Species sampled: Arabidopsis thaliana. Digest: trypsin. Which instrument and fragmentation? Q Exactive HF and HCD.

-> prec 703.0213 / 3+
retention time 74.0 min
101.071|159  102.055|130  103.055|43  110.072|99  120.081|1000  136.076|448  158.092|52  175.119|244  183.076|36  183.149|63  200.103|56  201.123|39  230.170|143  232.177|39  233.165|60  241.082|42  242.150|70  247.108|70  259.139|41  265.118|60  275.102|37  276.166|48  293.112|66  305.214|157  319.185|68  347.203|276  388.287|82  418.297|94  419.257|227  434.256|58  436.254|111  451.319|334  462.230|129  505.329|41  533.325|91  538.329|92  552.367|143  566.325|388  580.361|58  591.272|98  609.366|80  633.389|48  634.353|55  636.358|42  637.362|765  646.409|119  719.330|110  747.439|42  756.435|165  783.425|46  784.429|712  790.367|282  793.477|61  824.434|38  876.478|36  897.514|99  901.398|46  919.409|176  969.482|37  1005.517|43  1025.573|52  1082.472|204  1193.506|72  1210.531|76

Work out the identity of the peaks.
101.071 imm Q | 102.055 imm E | 120.081 imm F | 136.076 imm Y | 158.092 y1-NH3 | 175.119 y1 | 200.103 internal AQ | 242.150 internal IQ | 259.139 y2-NH3 | 265.118 internal YE-CO | 275.102 internal YE-H2O | 276.166 y2 | 293.112 internal YE | 305.214 tag ion | 347.203 y3 | 419.257 b1 | 462.230 y4 | 538.329 a2 | 566.325 b2 | 591.272 y5 | 609.366 a3 | 637.362 b3 | 719.330 y6 | 756.435 a4 | 784.429 b4 | 790.367 y7 | 897.514 b5 | 901.398 y8-H2O | 919.409 y8 | 1025.573 b6 | 1082.472 y9 | 1193.506 y10-NH3 | 1210.531 y10

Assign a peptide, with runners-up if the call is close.
[TMTpro]-NFAFIQYEAQEDATR (99%)

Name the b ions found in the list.
b1, b2, b3, b4, b5 and b6.

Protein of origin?
Serine/arginine-rich splicing factor RS40 (RS40, P92965), residues 132 to 146; it is shared, with other genes numbering 7.

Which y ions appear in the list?
y1, y2, y3, y4, y5, y6, y7, y8, y9 and y10.